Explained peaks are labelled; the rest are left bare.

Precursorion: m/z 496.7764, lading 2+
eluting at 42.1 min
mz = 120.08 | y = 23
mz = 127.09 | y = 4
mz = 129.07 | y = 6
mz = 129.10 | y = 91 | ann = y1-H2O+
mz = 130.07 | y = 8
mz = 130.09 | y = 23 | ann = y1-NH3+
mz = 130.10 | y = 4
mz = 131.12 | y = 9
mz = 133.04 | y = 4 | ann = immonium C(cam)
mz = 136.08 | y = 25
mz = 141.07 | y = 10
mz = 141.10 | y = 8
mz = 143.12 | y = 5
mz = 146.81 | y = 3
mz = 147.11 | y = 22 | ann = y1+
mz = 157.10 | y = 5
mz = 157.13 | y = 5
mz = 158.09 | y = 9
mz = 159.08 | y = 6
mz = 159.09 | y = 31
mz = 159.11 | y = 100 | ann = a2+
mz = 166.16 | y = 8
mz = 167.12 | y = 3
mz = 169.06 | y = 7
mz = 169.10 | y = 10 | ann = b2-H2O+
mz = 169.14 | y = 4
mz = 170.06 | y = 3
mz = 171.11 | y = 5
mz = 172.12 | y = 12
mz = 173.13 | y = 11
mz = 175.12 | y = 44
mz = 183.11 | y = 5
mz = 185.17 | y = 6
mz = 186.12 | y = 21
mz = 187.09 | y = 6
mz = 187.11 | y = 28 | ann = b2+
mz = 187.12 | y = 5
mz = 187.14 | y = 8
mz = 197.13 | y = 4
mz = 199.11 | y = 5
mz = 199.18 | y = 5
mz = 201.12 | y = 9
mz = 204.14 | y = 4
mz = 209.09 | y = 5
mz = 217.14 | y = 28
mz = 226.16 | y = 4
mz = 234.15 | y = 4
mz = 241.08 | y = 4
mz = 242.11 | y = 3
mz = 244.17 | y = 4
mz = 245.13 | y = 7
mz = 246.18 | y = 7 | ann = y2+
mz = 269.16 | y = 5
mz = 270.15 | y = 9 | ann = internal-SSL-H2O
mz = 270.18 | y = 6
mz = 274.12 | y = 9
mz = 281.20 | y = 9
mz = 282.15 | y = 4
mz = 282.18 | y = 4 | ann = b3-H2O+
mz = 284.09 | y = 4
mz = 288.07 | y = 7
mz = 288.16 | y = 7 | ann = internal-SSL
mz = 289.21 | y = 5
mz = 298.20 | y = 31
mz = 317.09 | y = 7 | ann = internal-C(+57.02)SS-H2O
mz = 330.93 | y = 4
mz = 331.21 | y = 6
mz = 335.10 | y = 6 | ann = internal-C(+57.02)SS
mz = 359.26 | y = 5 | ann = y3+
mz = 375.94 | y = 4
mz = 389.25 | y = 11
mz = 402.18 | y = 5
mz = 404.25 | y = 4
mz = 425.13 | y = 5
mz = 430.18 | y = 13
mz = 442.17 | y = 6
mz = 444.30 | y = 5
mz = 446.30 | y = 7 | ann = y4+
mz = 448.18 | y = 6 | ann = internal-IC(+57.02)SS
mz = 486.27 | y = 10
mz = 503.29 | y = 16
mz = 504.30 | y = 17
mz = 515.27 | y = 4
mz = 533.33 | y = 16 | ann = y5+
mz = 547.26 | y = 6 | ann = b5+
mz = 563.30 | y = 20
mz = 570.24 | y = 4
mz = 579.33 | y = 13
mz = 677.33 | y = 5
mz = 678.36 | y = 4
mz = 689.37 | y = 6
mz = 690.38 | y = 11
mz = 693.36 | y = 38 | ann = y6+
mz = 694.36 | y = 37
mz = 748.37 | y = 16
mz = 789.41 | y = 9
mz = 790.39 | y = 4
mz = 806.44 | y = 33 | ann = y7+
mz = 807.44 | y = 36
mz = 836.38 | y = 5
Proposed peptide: SVIC(+57.02)SSLVK (confident, 99%)
PTMs: carbamidomethylation on C4; Explained intensity: 36%; Backbone bonds with an ion: 7 of 8; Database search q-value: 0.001; Measured neutral mass: 991.538 Da; Order not shown by the fragments: S1-V2

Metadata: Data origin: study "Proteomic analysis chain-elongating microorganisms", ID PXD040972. A chain-elongating enrichment culture dominated by Clostridium kluyveri was grown in batch bioreactors with ethanol as the only substrate (or with added acetate or butyrate) to test whether the catabolic stoichiometry shifts, for example to direct ethanol-to-hexanoate conversion. Whole-cell shotgun proteomics compared biomass from the inoculum with samples taken at the start of later metabolic phases of the ethanol-only batch, each injected in technical replicate. Recorded for this sample: organism: Clostridium kluyveri-dominated enrichment culture; material: cell pellet; medium: mineral medium. Proteolysis: trypsin. Instrument: Q Exactive; fragmentation: HCD.